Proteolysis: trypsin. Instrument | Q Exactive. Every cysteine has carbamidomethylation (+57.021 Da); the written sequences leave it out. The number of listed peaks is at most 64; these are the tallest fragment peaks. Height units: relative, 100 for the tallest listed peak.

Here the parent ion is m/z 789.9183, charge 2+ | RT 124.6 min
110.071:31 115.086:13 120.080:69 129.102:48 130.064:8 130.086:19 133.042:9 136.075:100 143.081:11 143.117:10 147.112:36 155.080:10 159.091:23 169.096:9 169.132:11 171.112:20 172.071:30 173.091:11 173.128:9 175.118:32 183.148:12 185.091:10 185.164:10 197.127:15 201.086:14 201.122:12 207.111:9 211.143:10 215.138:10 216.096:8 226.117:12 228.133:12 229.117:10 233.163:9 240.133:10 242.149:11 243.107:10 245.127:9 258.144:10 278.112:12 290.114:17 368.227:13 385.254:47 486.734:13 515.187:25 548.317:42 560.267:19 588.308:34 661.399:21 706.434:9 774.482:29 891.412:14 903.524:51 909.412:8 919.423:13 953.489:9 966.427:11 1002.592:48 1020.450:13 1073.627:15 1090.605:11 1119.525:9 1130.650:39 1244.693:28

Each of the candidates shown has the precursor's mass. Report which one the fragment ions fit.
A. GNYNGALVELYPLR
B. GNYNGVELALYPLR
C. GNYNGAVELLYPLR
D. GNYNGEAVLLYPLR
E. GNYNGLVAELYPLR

C, which is GNYNGAVELLYPLR.

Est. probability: 99%
Matched peaks: {"immonium Y": 136.075, "y7": 903.524, "y8": 1002.592, "y3": 385.254, "y4": 548.317, "y10": 1130.650, "y1": 175.118, "b2": 172.071, "y6": 774.482, "y11": 1244.693, "y5": 661.399, "y9": 1073.627, "y3-NH3": 368.227, "int(GAV)": 228.133, "int(NGA)": 243.107}